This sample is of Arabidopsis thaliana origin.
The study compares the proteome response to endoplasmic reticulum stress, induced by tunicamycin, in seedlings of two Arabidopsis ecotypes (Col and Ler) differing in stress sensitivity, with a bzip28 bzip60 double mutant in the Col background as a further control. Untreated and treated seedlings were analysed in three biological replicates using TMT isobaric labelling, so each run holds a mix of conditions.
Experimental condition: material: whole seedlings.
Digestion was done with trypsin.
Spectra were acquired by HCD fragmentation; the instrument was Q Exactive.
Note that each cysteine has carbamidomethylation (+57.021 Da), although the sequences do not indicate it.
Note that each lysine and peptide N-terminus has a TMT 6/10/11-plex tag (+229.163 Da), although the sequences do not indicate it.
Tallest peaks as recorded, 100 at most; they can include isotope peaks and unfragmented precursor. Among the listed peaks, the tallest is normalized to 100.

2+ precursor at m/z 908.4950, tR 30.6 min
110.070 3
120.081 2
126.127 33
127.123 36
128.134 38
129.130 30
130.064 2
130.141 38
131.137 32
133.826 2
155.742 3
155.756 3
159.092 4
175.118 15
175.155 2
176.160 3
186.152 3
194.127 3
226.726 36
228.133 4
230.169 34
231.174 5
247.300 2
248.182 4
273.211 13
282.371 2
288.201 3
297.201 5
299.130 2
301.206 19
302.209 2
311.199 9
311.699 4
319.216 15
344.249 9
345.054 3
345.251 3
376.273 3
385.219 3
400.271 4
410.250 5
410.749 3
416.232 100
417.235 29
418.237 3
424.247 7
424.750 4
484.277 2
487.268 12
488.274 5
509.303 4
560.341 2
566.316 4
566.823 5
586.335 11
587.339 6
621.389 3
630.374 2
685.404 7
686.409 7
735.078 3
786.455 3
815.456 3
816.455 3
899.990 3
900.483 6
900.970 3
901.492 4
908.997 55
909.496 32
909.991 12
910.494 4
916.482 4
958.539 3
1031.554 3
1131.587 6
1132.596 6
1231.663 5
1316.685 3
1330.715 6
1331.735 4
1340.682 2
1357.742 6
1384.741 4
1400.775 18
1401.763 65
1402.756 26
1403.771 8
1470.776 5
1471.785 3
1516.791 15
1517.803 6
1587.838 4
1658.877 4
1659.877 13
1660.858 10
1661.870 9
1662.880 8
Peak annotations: [(175.118, "y1 +R"), (288.201, "y2 +L"), (815.456, "y7"), (916.482, "y8 +T"), (1131.587, "y10 +TN"), (1400.775, "y13 +AVV"), (301.206, "b1 +A"), (416.232, "b2 +N(+0.98)"), (487.268, "b3 +A"), (586.335, "b4 +V"), (685.404, "b5 +V"), (786.455, "b6 +T"), (900.483, "b7 +N"), (385.219, "y3-NH3"), (484.277, "y4-NH3"), (273.211, "a1"), (899.990, "precursor-NH3²⁺"), (228.133, "int(NL)"), (159.092, "W immonium"), (230.169, "whole tag"), (126.127, "tag reporter"), (127.123, "tag reporter"), (128.134, "tag reporter"), (129.130, "tag reporter"), (130.141, "tag reporter"), (131.137, "tag reporter"), (231.174, "whole tag 13C"), (302.209, "b1 13C"), (417.235, "b2 13C"), (418.237, "b2 13C2"), (488.274, "b3 13C"), (587.339, "b4 13C"), (816.455, "y7 13C"), (901.492, "b7 13C"), (1132.596, "y10 13C")]
Potential peptides:
#1 AN(+0.98)AVVTNTWGAVNLR, confident, 99%
Modified residues: deamidation on N2
Elemental formula: C77[13C]4H131N22[15N]O24
Error: -4.8 ppm
Explained intensity: 52%
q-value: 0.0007
Stretches of unproven order: W9-N13